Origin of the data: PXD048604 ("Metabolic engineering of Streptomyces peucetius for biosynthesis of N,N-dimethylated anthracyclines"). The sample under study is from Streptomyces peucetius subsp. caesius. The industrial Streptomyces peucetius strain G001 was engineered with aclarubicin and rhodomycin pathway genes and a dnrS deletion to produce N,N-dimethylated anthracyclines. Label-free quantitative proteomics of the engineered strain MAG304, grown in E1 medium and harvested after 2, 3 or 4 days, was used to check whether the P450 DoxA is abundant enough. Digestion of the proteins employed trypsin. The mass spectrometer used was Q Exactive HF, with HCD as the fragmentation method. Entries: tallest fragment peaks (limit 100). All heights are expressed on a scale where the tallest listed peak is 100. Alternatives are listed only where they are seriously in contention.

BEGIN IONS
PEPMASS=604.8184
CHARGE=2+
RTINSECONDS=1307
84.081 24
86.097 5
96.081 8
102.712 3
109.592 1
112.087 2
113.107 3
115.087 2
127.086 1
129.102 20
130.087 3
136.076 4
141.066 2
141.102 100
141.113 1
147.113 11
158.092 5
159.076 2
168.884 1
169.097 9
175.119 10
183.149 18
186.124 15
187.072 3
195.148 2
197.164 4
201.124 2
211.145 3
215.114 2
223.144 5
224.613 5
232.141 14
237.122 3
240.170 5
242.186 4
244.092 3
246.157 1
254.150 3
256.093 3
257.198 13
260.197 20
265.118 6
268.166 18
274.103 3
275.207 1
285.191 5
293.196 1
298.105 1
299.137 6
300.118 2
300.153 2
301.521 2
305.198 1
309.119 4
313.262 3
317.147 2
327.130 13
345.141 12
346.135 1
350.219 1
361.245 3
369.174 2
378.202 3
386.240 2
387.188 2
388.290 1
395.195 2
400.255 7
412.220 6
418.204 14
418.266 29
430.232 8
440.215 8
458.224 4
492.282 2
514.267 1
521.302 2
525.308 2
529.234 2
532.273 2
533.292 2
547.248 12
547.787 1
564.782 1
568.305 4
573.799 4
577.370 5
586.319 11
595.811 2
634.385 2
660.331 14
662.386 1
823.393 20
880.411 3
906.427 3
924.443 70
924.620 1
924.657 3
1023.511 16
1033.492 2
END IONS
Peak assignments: y_1 (175.119) | y_2 (232.141) | y_4 (418.204) | y_5 (547.248) | y_6 (660.331) | y_7 (823.393) | y_8 (924.443) | y_9 (1023.511) | b_1 (186.124) | b_2 (285.191) | b_3 (386.240) | b_5 (662.386) | y_1-NH3 (158.092) | y_2-NH3 (215.114) | y_5-H2O (529.234) | y_8-H2O (906.427) | b_2-NH3 (268.166) | b_4-NH3 (532.273) | a_2 (257.198) | p-H2O++ (595.811) | int(GEG) (244.092) | int(IEG) (300.153) | int(TYI) (378.202) | K-NH3 immonium (84.081) | L/I immonium (86.097) | R-NH3 immonium (112.087) | Y immonium (136.076)
ID: (+57.02)-KVTYIEGEGR, moderate; else K(+57.02)VTYIEGEGR, very weak
Protein match: Dihydrolipoyl dehydrogenase (lpdA, A0ABY6I409)
Species: Streptomyces peucetius
Precursor neutral mass: 1207.622 Da